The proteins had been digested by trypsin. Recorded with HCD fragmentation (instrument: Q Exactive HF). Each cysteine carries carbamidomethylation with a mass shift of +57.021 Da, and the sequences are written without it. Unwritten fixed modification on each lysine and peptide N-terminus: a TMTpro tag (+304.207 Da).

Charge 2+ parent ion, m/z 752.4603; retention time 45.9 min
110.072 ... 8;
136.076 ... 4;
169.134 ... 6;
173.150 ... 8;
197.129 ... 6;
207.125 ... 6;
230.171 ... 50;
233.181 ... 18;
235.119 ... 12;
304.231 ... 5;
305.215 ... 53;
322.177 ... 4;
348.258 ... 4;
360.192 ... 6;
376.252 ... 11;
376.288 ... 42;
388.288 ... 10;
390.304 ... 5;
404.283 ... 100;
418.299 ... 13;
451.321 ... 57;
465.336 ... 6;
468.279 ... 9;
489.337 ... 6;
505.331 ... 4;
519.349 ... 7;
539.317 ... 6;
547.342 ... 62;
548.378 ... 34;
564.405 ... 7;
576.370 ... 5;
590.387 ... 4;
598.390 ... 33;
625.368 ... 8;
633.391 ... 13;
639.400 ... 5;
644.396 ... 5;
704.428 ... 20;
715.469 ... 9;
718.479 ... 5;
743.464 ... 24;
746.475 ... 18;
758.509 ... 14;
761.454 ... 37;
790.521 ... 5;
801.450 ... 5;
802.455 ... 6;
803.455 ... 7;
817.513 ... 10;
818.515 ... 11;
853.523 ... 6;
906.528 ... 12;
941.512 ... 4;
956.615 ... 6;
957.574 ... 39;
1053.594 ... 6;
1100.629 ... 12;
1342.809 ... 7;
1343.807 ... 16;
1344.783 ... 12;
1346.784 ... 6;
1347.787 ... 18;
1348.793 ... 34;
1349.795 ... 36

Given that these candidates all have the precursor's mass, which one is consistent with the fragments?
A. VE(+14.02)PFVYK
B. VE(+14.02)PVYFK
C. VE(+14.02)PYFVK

Candidate B: VE(+14.02)PVYFK. Matched b and y ions: 7 for A, 11 for B and 7 for C.

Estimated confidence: high
Ions assigned: {"y1": 451.321, "y2": 598.390, "y3": 761.454, "y5": 957.574, "y6": 1100.629, "b1": 404.283, "b2": 547.342, "b3": 644.396, "b4": 743.464, "b5": 906.528, "b6": 1053.594, "a1": 376.288, "a2": 519.349, "a4": 715.469, "PV-CO internal": 169.134, "PV internal": 197.129, "PVY internal": 360.192, "immonium Y": 136.076, "tag ion": 305.215}